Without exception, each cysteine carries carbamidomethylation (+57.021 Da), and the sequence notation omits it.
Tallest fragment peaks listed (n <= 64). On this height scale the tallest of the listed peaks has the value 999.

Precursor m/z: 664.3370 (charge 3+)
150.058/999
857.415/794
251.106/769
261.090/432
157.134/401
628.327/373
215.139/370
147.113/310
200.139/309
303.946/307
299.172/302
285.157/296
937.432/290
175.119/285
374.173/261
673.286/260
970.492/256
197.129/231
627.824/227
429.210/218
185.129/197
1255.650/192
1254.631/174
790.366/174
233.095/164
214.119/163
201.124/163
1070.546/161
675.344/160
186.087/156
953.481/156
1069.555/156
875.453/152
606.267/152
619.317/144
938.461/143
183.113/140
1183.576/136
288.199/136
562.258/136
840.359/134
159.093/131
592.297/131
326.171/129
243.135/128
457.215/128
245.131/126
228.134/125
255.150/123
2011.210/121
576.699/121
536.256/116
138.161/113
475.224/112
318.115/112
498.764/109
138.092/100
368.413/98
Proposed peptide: ALKNNSNDIVNAIMELTM
Confidence: good, 90%
PTMs: none
Formula: C83H143N23O29S2
Calculated mass: 1989.9863 Da
Precursor mass error: +1.4 ppm
Share of listed intensity explained: 45%
Species: Mus musculus
Neutral mass: 1989.989 Da
Peak annotations: y1+ +M (150.058); y2+ +T (251.106); b2+ +AL (185.129); b8+ (857.415); b8++ (429.210); b9+ +I (970.492); b10+ +V (1069.555); b11++ +N (592.297); b12+ +A (1254.631); b12++ (627.824); y2-H2O+ (233.095); y4-H2O+ (475.224); y5-H2O+ (606.267); b9-NH3+ (953.481); b12-NH3++ (619.317); a2+ (157.134); internal-VNA (285.157); internal-NAI (299.172); internal-IME (374.173)

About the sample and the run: Origin (species): Mus musculus. The protease here was trypsin. MS instrument: Q Exactive HF | fragmentation: HCD.